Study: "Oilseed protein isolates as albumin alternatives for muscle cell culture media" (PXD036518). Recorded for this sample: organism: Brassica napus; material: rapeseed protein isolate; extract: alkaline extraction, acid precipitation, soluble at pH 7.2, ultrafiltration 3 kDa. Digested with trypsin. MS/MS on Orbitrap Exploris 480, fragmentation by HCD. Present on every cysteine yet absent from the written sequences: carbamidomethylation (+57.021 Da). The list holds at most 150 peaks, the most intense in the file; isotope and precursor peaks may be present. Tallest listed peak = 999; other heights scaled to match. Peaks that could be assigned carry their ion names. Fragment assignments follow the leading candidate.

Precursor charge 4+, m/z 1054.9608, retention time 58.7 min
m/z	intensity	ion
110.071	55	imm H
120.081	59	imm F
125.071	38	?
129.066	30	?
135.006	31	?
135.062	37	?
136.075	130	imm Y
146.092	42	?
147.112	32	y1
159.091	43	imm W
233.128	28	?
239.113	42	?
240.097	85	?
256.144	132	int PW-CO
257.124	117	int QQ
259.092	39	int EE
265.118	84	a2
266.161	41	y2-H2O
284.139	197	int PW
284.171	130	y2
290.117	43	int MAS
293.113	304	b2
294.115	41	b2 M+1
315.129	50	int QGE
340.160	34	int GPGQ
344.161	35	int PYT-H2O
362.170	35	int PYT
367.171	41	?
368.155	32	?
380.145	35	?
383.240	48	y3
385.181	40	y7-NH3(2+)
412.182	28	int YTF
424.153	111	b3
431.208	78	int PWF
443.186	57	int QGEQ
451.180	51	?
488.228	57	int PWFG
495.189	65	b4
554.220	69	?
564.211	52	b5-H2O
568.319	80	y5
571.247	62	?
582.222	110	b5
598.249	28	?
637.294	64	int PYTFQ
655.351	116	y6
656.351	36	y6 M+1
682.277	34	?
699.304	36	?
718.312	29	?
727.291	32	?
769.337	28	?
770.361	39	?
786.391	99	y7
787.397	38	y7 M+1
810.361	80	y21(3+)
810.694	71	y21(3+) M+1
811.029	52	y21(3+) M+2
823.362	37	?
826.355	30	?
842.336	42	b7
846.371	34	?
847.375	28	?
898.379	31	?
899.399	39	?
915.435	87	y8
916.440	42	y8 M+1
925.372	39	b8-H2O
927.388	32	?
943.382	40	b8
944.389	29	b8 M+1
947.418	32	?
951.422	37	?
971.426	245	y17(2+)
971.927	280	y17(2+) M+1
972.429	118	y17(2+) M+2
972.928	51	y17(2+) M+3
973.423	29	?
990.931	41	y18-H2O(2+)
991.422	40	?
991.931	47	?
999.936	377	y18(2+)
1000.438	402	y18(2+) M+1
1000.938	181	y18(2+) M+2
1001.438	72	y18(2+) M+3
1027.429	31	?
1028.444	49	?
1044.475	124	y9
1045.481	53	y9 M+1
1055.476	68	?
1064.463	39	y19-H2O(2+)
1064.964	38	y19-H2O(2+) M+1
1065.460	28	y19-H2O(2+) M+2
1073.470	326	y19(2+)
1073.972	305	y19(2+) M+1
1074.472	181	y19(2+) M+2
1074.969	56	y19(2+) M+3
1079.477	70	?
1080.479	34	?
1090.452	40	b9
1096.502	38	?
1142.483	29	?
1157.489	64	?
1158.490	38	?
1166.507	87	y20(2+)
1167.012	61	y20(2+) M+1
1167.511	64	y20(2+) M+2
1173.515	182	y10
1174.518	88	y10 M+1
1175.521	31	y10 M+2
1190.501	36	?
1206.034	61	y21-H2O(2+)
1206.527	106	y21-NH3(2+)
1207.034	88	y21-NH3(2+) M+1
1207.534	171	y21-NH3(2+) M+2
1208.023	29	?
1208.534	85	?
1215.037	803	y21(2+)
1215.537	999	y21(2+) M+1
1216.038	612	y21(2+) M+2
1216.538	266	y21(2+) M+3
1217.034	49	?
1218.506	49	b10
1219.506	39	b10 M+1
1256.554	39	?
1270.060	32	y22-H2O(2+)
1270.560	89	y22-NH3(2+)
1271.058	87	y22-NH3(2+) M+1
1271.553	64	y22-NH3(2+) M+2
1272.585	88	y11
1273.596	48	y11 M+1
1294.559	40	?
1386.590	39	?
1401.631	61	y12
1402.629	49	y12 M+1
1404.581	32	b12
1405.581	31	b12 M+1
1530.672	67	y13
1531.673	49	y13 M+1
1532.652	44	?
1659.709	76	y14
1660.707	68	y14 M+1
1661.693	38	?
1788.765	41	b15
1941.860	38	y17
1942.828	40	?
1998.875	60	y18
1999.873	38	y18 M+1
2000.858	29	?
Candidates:
1. YEMASPYTFQGEQQQPWFGPGQEEEVEEEMSGQVHK: 99%
Mods: none | Chemical formula: C185H262N46O64S2 | Theoretical neutral mass: 4215.8102 Da | Explained intensity: 83% | Bond coverage: 27 of 35 | Neutral mass: 4215.814 Da | Residues whose order the peaks leave open: Y1-E2, P6-Y7, G11-E12, P20-Q22, G32-Q33